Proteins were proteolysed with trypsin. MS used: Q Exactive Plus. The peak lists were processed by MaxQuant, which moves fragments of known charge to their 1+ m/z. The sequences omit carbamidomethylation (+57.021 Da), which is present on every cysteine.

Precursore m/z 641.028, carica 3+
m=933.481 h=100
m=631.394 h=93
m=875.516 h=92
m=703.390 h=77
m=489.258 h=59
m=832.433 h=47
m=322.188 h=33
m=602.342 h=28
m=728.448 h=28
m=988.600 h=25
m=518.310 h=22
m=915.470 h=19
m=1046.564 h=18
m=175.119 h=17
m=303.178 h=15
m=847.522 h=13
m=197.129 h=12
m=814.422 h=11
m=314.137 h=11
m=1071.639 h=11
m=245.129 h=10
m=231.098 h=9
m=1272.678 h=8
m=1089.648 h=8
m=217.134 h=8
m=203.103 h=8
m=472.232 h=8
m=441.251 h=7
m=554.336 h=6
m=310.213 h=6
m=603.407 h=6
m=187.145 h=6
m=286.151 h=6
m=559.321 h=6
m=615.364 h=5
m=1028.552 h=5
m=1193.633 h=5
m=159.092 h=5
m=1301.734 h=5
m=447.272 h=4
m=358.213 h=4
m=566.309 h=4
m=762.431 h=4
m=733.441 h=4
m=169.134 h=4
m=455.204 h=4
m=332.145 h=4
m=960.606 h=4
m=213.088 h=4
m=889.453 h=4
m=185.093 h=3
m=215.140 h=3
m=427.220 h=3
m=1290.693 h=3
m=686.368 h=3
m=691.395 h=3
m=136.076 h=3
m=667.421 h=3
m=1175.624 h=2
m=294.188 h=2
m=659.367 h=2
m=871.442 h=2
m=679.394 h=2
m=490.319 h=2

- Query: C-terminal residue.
  Arginine, symbol R.

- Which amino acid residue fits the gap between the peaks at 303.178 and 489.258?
  gap=186.080; residue=tryptophan (W); residue mass=186.079

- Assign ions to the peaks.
  W immonium = 159.092, internal PV-CO = 169.134, y1 = 175.119, internal IT-CO = 187.145, internal PV = 197.129, internal TE-CO = 203.103, internal TE-H2O = 213.088, internal IT = 215.140, internal PF-CO = 217.134, internal TE = 231.098, internal PF = 245.129, y2-NH3 = 286.151, y2 = 303.178, internal PVI = 310.213, internal TET-H2O = 314.137, b3 = 322.188, internal TET = 332.145, internal IPF = 358.213, internal HPVI = 447.272, y3-NH3 = 472.232, y3 = 489.258, a5 = 490.319, b5 = 518.310, internal PVIPF = 554.336, y4 = 602.342, a6 = 603.407, b6 = 631.394, internal PVIPFI = 667.421, y5-NH3 = 686.368, y5 = 703.390, b7 = 728.448, y6-H2O = 814.422, y6 = 832.433, a8 = 847.522, b8 = 875.516, y7-H2O = 915.470, y7 = 933.481, a9 = 960.606, b9 = 988.600, y8-H2O = 1028.552, y8 = 1046.564, b10-H2O = 1071.639, b10 = 1089.648, y9-H2O = 1175.624, y9 = 1193.633, y10-H2O = 1272.678, y10 = 1290.693, b12-H2O = 1301.734

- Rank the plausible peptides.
  1. LAHPVIPFITETIWQR | 0.99

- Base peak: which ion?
  m/z 933.481 is labelled y7, which refers to the last 7 residues (TETIWQR), charge 1+.

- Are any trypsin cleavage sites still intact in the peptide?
  Count: 0.

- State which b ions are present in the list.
  b3, b5, b6, b7, b8, b9 and b10.

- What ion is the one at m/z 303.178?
  Assignment for m/z 303.178: y2, i.e. the last 2 residues (QR), charge 1+.